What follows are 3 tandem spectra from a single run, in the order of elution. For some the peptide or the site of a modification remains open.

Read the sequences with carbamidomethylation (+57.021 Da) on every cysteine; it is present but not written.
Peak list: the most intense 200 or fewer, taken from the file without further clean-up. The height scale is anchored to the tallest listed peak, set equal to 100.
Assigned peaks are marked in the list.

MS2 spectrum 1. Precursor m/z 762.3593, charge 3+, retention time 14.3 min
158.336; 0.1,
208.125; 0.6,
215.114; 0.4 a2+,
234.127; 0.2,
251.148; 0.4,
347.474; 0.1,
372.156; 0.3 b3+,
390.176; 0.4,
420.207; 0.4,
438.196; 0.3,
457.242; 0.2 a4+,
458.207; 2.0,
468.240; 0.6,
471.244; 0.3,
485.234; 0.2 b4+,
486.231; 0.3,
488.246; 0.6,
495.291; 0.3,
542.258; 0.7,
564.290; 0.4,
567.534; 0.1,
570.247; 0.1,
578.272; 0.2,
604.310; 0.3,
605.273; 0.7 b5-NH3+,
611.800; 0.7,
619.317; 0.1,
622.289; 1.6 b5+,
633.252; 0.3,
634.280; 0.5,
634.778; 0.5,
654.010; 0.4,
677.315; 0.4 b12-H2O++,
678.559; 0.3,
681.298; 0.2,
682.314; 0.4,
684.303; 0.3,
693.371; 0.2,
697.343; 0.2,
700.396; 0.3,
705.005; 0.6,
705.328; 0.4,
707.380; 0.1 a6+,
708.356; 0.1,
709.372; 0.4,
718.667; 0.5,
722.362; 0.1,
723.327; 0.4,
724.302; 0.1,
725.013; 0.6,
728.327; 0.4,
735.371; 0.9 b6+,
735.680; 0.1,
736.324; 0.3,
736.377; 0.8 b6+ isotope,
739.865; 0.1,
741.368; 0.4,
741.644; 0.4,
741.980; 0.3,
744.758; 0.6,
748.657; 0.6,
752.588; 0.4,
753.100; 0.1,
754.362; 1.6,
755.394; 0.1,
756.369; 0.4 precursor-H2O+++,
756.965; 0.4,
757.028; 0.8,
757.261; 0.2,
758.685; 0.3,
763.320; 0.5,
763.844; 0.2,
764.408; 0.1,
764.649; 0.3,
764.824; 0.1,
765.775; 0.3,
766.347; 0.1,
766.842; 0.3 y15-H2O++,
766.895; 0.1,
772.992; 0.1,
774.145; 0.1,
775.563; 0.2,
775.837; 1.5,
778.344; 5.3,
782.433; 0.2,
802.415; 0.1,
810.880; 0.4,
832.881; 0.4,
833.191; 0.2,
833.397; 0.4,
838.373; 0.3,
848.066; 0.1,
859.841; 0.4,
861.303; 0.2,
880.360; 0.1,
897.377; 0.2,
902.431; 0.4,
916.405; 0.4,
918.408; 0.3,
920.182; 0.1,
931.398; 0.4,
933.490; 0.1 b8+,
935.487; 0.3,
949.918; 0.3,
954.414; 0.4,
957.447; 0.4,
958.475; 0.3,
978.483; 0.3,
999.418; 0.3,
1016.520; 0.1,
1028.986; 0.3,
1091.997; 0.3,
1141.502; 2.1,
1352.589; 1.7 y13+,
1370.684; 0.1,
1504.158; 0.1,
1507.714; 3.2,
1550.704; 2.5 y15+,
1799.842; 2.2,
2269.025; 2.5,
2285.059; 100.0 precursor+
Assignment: NQEIHLPTPDPEHPYGGGNGR - 0.60 / something else - 0.40

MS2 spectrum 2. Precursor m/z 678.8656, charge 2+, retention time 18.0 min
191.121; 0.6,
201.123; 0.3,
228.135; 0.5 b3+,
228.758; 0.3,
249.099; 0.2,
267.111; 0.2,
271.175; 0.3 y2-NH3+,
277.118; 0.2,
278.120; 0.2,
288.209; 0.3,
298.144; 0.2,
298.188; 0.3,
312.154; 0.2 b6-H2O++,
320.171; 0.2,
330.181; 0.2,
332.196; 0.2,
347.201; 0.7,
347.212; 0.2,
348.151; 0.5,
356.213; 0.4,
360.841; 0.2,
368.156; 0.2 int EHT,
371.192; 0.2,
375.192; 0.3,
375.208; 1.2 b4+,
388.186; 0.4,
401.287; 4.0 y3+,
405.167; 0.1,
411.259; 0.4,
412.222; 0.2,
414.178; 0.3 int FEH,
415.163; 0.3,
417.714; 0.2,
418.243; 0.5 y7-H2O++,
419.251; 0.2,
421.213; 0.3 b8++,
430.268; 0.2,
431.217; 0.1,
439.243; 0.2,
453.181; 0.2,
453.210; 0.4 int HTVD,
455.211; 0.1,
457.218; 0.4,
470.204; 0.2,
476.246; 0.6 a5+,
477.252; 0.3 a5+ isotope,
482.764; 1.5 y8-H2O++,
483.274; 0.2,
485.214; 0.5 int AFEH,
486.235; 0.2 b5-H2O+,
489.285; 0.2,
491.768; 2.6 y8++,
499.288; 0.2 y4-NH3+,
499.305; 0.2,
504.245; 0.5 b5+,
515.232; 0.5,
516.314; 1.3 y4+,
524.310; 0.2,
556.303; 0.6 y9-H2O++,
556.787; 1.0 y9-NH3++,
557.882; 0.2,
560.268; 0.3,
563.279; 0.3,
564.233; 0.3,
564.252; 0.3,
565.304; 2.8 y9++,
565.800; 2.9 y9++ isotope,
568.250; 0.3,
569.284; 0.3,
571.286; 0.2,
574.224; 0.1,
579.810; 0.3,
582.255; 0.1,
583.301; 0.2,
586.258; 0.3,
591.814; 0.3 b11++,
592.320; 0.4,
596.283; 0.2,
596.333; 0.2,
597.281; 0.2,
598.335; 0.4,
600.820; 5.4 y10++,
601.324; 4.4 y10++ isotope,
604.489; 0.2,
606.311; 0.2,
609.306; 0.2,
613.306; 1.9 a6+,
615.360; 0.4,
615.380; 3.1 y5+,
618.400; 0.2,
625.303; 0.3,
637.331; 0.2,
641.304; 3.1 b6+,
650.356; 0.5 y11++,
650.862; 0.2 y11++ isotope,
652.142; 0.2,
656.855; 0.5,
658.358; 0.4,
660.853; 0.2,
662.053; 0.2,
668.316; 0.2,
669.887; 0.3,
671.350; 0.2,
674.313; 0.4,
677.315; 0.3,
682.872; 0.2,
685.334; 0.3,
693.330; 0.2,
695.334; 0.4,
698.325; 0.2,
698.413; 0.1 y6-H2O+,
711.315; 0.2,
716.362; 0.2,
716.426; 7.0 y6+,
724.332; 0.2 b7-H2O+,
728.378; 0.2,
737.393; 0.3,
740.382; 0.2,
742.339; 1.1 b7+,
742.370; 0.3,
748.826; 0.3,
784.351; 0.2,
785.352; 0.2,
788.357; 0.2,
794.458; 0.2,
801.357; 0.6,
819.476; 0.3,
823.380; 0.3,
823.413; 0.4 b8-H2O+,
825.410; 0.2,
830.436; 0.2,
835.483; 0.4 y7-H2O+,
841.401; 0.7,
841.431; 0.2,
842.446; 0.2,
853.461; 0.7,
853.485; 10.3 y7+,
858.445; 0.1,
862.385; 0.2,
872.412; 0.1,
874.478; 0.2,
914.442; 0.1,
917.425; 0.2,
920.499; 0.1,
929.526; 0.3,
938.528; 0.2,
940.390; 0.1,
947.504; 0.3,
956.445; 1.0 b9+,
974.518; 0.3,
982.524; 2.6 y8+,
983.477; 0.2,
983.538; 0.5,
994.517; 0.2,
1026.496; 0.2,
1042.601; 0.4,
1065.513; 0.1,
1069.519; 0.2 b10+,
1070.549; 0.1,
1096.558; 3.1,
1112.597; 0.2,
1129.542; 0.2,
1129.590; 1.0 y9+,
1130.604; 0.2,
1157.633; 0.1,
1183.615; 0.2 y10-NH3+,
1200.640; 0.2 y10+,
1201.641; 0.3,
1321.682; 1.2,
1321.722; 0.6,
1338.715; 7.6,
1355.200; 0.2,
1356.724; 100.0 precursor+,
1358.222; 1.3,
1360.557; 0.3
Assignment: GVAFEHTVDLLR - 0.99
PTMs: none

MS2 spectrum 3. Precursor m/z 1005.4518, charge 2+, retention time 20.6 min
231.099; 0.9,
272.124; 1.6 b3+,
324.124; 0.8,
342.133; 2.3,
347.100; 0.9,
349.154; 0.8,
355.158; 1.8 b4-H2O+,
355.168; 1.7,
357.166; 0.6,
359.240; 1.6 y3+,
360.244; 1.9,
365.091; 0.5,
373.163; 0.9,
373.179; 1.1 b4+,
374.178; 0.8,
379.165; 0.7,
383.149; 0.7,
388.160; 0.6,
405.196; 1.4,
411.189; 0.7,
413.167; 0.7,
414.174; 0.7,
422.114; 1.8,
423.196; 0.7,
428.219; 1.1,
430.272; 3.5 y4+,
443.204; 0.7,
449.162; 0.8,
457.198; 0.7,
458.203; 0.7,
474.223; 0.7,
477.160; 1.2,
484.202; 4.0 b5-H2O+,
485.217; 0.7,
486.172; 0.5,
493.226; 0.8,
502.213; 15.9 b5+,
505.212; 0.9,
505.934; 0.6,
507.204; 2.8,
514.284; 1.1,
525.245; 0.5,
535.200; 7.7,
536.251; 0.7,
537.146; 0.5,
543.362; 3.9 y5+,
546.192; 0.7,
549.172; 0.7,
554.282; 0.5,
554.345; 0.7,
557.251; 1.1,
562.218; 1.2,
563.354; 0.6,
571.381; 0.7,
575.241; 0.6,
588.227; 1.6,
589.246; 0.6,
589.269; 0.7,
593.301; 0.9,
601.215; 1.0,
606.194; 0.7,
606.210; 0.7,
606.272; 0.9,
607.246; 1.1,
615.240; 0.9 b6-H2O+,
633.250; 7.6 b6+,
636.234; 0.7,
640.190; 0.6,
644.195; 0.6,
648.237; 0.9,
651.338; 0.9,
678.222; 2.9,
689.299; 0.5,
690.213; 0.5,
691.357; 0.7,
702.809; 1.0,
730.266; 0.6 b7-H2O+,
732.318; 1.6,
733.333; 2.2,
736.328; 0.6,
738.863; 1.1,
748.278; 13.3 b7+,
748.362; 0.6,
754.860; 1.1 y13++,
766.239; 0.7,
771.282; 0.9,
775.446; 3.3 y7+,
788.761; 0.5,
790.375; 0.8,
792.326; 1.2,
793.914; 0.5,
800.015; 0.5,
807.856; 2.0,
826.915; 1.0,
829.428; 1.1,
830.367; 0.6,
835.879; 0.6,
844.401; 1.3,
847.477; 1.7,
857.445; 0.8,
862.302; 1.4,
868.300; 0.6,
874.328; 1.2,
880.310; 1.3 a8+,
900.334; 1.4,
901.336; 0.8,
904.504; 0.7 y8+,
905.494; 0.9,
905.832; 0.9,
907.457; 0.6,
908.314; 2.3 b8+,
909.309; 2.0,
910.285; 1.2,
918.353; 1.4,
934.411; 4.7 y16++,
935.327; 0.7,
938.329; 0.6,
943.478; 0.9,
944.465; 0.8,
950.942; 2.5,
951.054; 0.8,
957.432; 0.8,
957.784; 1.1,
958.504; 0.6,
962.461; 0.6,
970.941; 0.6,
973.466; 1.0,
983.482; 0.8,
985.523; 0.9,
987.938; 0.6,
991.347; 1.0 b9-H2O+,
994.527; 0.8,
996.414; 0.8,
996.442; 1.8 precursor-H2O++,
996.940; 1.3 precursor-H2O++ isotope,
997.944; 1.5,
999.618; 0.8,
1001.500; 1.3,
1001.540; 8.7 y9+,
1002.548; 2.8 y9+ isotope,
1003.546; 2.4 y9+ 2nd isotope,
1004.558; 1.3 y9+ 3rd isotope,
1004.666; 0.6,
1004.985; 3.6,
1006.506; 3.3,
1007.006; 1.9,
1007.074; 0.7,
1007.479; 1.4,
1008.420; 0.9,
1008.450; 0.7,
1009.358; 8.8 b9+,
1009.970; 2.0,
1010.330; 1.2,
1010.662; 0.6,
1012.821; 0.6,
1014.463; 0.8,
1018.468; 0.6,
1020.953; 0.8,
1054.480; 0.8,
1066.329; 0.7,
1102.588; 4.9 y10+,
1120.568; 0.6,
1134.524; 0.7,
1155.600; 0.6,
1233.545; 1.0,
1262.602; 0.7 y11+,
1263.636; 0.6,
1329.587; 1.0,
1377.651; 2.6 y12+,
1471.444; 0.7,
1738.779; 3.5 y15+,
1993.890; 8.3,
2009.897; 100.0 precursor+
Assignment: AAETEMDCTPETMLALAR - 0.99
PTMs: only the fixed ones

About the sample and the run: The sample originates from Akkermansia muciniphila ATCC BAA-835. Experimental condition: strain: ATCC BAA-835; treatment: monoculture; medium: BHI base medium; material: cell pellet; time: 24 h. Digestion: trypsin. Instrument of acquisition: timsTOF Pro.